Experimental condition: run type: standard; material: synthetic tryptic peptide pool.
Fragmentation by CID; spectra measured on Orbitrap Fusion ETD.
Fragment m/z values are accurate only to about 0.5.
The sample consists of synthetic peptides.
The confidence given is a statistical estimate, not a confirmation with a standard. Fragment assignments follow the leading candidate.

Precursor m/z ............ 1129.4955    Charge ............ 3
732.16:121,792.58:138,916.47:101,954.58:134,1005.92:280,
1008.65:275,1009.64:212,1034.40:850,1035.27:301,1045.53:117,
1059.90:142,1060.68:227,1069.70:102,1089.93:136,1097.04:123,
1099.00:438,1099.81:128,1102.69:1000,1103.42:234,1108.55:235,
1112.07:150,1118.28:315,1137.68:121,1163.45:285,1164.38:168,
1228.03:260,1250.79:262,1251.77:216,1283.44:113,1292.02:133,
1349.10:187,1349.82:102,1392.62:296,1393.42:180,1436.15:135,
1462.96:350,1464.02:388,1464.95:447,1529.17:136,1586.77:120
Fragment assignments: y7 = 792.58, y9 = 1008.65, y10 = 1137.68, y11 = 1250.79, y13 = 1462.96, y13(2+) = 732.16, y17(2+) = 1005.92, y18(2+) = 1034.40, y19(2+) = 1099.00, y20(2+) = 1163.45, y21(2+) = 1228.03, y22(2+) = 1292.02, y23(2+) = 1349.10, y24(2+) = 1392.62, y26(2+) = 1464.02, y27(2+) = 1529.17, b9-NH3 = 916.47, b10-NH3 = 1045.53, y9 isotope = 1009.64, y11 isotope = 1251.77
Sequence: QSDEGSSNQEEEGPRM[+15.9949]FPDLESEFQAAISR
Estimated confidence: firm, 99%
Calculated mass: 3385.4641 Da; Share of listed intensity explained: 53%; Bonds covered: 15 of 29; Order not shown by the fragments: Q1-D3, G5-S6, P14-F17, P18-D19, S22-E23, F24-R30